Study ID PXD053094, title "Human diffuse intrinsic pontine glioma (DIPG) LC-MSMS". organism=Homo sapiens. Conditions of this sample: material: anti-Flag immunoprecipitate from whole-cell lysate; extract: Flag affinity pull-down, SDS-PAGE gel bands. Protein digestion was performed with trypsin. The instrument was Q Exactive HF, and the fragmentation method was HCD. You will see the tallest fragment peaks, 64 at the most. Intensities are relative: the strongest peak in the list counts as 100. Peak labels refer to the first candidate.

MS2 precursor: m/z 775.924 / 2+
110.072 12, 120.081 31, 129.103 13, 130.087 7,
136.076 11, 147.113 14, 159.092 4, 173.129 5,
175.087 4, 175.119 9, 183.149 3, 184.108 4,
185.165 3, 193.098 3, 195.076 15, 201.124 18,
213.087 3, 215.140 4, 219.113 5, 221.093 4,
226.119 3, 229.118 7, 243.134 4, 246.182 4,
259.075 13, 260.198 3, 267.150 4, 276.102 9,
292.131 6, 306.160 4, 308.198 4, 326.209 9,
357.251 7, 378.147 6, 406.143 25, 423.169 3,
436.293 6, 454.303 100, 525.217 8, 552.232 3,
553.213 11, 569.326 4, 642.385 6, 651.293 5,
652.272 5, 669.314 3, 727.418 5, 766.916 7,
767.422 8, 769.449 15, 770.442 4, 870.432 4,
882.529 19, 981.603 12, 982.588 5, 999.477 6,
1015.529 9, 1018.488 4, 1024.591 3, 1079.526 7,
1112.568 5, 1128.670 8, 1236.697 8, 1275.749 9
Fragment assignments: 147.113 -> y1; 260.198 -> y2; 357.251 -> y3; 454.303 -> y4; 569.326 -> y5; 769.449 -> y7; 882.529 -> y8; 981.603 -> y9; 1128.670 -> y10; 1275.749 -> y11; 276.102 -> b2; 423.169 -> b3; 669.314 -> b5; 129.103 -> y1-H2O; 130.087 -> y1-NH3; 436.293 -> y4-H2O; 259.075 -> b2-NH3; 406.143 -> b3-NH3; 552.232 -> b4-H2O; 553.213 -> b4-NH3; 651.293 -> b5-H2O; 1079.526 -> b9-H2O; 766.916 -> prec-H2O(2+); 173.129 -> IS-CO internal; 201.124 -> IS internal; 213.087 -> DP internal; 229.118 -> LD internal; 308.198 -> PPI internal; 120.081 -> immonium F; 767.422 -> prec-H2O(2+) isotope
Matches:
1. QM(+15.99)FFVISLDPPIK	99%
PTMs: oxidation on M2 | Formula: C74H115N15O19S | Explained intensity: 66% | Precursor neutral mass: 1549.833 Da | Residues whose order the peaks leave open: Q1-M2, S7-L8